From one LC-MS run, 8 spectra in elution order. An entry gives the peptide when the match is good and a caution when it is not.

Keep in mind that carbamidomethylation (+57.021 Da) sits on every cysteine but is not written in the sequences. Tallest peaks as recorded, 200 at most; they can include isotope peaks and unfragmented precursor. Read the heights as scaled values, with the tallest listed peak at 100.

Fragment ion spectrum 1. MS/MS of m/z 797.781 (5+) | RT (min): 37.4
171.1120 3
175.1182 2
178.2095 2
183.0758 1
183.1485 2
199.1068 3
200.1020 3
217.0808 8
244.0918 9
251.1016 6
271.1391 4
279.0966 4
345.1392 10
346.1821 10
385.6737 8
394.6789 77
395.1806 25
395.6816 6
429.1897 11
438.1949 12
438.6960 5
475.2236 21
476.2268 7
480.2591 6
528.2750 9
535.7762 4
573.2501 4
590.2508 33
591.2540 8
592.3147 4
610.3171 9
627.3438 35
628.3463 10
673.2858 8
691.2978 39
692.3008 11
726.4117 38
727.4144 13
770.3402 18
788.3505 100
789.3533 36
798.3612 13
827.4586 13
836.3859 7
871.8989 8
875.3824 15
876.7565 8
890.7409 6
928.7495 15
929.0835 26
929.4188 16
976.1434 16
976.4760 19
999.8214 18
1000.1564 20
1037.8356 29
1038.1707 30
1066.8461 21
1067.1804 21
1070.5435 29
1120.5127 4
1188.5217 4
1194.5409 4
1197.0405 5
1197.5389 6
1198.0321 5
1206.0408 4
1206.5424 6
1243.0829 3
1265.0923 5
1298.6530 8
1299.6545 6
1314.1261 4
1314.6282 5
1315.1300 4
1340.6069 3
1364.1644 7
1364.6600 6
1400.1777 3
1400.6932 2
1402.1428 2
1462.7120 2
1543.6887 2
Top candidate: KVENGVVTDQIDYLTADEEDRHVVAQANSPTDENGR
Posterior probability: 0.90
Theoretical neutral mass: 3983.8733 Da
What each peak is: y1 = 175.12 | y3 = 346.18 | y4 = 475.22 | y5 = 590.25 | y6 = 691.30 | y7 = 788.35 | y7^2 = 394.68 | y8 = 875.38 | y8^2 = 438.19 | y11 = 1188.52 | y22^2 = 1206.04 | b5 = 528.28 | b6 = 627.34 | b7 = 726.41 | b8 = 827.46 | b10 = 1070.54 | b10^2 = 535.78 | b11^2 = 592.31 | b12 = 1298.65 | b23^2 = 1314.13 | y6-H2O = 673.29 | y7-H2O = 770.34 | y7-H2O^2 = 385.67 | y8-H2O^2 = 429.19 | y13-H2O = 1340.61 | y22-H2O^2 = 1197.04 | b6-NH3 = 610.32 | internal VA = 171.11 | internal PT = 199.11 | internal AQ = 200.10 | internal TD = 217.08 | internal EN = 244.09 | internal DY-CO = 251.10 | internal NGV = 271.14 | internal DY = 279.10 | internal TDQ = 345.14 | y7^2+i = 395.18 | y7^2+2i = 395.68 | y8^2+i = 438.70 | y4+i = 476.23 | y5+i = 591.25 | b6+i = 628.35 | y6+i = 692.30 | b7+i = 727.41 | y7+i = 789.35 | y22-H2O^2+i = 1197.54 | y22-H2O^2+2i = 1198.03 | y22^2+i = 1206.54 | b12+i = 1299.65 | b23^2+i = 1314.63 | b23^2+2i = 1315.13

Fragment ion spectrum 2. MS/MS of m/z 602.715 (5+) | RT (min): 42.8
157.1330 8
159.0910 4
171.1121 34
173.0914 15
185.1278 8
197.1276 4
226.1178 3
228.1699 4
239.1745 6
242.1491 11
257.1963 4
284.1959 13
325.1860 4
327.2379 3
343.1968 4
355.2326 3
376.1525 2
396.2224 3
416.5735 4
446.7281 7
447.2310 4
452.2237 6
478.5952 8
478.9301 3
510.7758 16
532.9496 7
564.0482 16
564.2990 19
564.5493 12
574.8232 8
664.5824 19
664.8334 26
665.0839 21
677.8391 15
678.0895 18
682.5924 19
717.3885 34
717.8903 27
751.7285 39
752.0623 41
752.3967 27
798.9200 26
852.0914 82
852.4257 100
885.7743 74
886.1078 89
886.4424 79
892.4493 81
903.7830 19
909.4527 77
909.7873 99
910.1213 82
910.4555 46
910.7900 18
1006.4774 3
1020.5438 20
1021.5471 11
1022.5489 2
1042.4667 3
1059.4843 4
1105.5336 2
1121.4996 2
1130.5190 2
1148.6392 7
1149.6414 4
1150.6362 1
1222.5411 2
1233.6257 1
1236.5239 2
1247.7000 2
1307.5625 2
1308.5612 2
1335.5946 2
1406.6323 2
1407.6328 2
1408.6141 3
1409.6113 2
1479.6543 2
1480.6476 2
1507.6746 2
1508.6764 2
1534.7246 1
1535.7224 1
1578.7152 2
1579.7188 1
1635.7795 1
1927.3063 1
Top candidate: IGLATADDIRNWSYGEVKKPETINYR
Posterior probability: 0.90
Theoretical neutral mass: 3008.5356 Da
What each peak is: y3 = 452.22 | y7 = 892.45 | y7^2 = 446.73 | y8 = 1020.54 | y8^2 = 510.78 | y9 = 1148.64 | y9^2 = 574.82 | y10 = 1247.70 | y10^3 = 416.57 | y12^2 = 717.39 | y12^3 = 478.60 | y13^2 = 798.92 | y13^3 = 532.95 | y18^3 = 751.73 | y21^3 = 852.09 | y22^3 = 885.77 | y23^3 = 909.45 | b2 = 171.11 | b3 = 284.20 | b4 = 355.23 | a4 = 327.24 | internal LA-CO = 157.13 | internal AT = 173.09 | internal LA = 185.13 | internal VK = 228.17 | internal GLA = 242.15 | internal KK = 257.20 | internal GLAT = 343.20 | imm. W = 159.09 | y7^2+i = 447.23 | y12^3+i = 478.93 | y12^2+i = 717.89 | y18^3+i = 752.06 | y18^3+2i = 752.40 | y21^3+i = 852.43 | y22^3+i = 886.11 | y22^3+2i = 886.44 | y23^3+i = 909.79 | y23^3+2i = 910.12 | y23^3+3i = 910.46 | y8+i = 1021.55 | y8+2i = 1022.55 | y9+i = 1149.64 | y9+2i = 1150.64

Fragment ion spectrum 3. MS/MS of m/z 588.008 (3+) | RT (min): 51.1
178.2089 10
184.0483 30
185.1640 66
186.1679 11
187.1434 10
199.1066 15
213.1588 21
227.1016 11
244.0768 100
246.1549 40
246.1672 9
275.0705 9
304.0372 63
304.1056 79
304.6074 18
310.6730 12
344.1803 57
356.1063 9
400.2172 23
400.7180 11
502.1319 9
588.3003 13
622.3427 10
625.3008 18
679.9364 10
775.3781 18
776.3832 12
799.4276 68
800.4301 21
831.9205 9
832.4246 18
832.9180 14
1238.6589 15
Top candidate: IVPTIPAASLPTSEPLR
Posterior probability: 0.60
What each peak is: y7 = 799.43 | y7^2 = 400.22 | y12 = 1238.66 | b2 = 213.16 | a2 = 185.16 | a2+i = 186.17 | y7^2+i = 400.72 | y7+i = 800.43

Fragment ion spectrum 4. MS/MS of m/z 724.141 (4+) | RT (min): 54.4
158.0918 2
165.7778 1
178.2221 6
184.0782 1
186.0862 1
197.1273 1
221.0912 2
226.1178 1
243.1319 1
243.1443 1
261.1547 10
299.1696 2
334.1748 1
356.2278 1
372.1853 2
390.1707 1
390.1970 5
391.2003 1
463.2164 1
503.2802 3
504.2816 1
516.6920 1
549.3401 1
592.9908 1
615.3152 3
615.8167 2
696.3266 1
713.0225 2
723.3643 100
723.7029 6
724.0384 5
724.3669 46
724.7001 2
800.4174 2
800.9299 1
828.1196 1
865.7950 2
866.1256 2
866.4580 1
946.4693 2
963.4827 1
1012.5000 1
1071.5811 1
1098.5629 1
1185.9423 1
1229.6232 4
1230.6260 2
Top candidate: NAIDFNRPGIPVVASLPSVHIAETYGR
Posterior probability: 0.90
Theoretical neutral mass: 2892.5246 Da
What each peak is: y6 = 696.33 | y8 = 946.47 | y11 = 1229.62 | y11^2 = 615.32 | y15^2 = 800.42 | y24^3 = 865.80 | b2 = 186.09 | b3 = 299.17 | b10 = 1098.56 | a2 = 158.09 | y11^2+i = 615.82 | y24^3+i = 866.13 | y24^3+2i = 866.46 | y11+i = 1230.63

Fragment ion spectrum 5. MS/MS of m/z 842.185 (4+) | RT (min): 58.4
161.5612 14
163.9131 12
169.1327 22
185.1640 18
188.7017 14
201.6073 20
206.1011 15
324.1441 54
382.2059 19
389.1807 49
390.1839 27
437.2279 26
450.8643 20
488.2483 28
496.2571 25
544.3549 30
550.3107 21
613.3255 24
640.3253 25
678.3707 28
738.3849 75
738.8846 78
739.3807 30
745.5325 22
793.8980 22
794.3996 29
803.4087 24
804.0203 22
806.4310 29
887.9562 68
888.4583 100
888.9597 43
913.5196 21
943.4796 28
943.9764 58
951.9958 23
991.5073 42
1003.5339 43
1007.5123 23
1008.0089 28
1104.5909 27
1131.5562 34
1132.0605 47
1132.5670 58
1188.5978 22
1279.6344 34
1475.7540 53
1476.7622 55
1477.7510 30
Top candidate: WHLLQQQGLSGSQQGLEPVFEACLDQLRK
Posterior probability: 0.90
Theoretical neutral mass: 3364.6986 Da
What each peak is: y4 = 544.35 | y8 = 1003.53 | y10 = 1279.63 | y10^2 = 640.33 | y12 = 1475.75 | y12^2 = 738.38 | y15^2 = 887.96 | y16^2 = 952.00 | y20^2 = 1131.56 | b2 = 324.14 | b3 = 437.23 | b4 = 550.31 | b5 = 678.37 | b6 = 806.43 | b8 = 991.51 | b8^2 = 496.26 | b9 = 1104.59 | y13-H2O^2 = 793.90 | y13-NH3^2 = 794.40 | y16-NH3^2 = 943.48 | y17-NH3^2 = 1007.51 | y12^2+i = 738.88 | y12^2+2i = 739.38 | y15^2+i = 888.46 | y15^2+2i = 888.96 | y16-NH3^2+i = 943.98 | y17-NH3^2+i = 1008.01 | y20^2+i = 1132.06 | y20^2+2i = 1132.57 | y12+i = 1476.76

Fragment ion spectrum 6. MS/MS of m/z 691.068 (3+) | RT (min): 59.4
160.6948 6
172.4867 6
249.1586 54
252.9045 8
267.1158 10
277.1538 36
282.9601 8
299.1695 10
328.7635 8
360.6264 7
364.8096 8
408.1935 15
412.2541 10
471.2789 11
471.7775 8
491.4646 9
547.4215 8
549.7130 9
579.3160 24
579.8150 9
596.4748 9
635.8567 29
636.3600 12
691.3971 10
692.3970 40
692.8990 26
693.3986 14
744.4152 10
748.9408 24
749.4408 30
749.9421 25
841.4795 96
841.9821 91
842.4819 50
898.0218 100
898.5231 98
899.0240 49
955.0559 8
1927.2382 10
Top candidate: YLIGQLLLSEPARVETLR
Posterior probability: 0.90
Theoretical neutral mass: 2070.1837 Da
What each peak is: y8^2 = 471.28 | y10^2 = 579.32 | y11^2 = 635.86 | y13^2 = 748.94 | y15^2 = 841.48 | y16^2 = 898.02 | b2 = 277.15 | a2 = 249.16 | internal IGQ = 299.17 | internal LIGQ = 412.25 | y8^2+i = 471.78 | y10^2+i = 579.82 | y11^2+i = 636.36 | y13^2+i = 749.44 | y13^2+2i = 749.94 | y15^2+i = 841.98 | y15^2+2i = 842.48 | y16^2+i = 898.52 | y16^2+2i = 899.02

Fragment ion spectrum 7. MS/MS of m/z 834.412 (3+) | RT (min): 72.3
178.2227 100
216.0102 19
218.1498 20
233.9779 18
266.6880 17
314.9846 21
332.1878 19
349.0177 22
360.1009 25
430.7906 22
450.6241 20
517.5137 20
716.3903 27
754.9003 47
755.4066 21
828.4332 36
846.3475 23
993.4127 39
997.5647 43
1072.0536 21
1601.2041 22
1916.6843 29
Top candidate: DEDPELFFPVGNSGPALAQIADAK
Posterior probability: 0.90
Theoretical neutral mass: 2500.2122 Da
What each peak is: y2 = 218.15 | y7 = 716.39 | y10 = 997.56 | y16^2 = 754.90 | y17^2 = 828.43 | b3 = 360.10 | b7 = 846.35 | b8 = 993.41 | y16^2+i = 755.41

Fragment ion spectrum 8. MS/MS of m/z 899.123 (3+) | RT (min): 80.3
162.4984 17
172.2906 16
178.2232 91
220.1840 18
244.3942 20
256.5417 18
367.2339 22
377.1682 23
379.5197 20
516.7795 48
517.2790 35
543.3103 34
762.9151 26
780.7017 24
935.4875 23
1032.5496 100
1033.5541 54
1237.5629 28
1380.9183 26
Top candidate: GTITGISDDYVDLEIAPGVITTWMK
Posterior probability: 0.60
What each peak is: y8 = 935.49 | y9 = 1032.55 | y9^2 = 516.78 | b6 = 543.31 | b12 = 1237.56 | internal PGVI = 367.23 | y9^2+i = 517.28 | y9+i = 1033.55

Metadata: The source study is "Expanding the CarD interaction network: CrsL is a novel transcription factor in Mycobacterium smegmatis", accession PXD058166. Sample organism: Mycolicibacterium smegmatis. Sample details: material: cells; genotype: CarD-FLAG; treatment: anhydrotetracycline induction; dose: 1 ng/mL anhydrotetracycline; time: exponential phase (6 h); medium: Middlebrook 7H9 with 0.2% glycerol and 0.05% Tween 80; extract: anti-FLAG immunoprecipitation eluate. Protein digestion was performed with trypsin. Acquisition: HCD on Orbitrap Fusion Lumos.